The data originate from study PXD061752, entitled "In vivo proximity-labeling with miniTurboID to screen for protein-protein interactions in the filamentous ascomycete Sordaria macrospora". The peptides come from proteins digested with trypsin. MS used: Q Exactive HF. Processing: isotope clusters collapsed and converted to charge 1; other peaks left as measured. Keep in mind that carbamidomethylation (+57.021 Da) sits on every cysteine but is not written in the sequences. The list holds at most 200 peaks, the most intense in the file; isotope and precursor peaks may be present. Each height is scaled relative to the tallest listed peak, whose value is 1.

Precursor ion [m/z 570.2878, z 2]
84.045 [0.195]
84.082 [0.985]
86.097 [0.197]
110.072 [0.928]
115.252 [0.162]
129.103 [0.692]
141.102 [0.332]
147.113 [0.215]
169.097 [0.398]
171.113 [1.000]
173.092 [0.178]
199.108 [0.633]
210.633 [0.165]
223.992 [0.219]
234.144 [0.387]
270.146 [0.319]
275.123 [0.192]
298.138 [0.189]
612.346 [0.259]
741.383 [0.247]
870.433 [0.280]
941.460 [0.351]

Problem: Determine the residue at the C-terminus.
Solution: Lysine, symbol K.

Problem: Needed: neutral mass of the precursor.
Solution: 1138.561 Da, calculated as (m/z − 1.00728) × 2.

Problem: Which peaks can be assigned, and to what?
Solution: 147.113 [y1]; 234.144 [y2]; 612.346 [y6]; 741.383 [y7]; 870.433 [y8]; 941.460 [y9]; 199.108 [b2]; 270.146 [b3]; 129.103 [y1-H2O]; 171.113 [a2]; 141.102 [int(PA-CO)]; 169.097 [int(PA)]; 298.138 [int(PAE)]; 84.045 [imm E-H2O]; 84.082 [imm K-NH3]; 86.097 [imm L/I]; 110.072 [imm H]

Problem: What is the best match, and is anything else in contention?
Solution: TPAEEGLHASK
Certainty: almost certain, 99%

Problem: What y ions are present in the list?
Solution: y1, y2, y6, y7, y8 and y9.

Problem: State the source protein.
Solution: quinol--cytochrome-c reductase (SMACR_08476, A0A8S8ZGR1), residues 72 to 82.

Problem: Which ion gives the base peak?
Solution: It is a2 at m/z 171.113: the first 2 residues (TP), charge 1+, minus CO.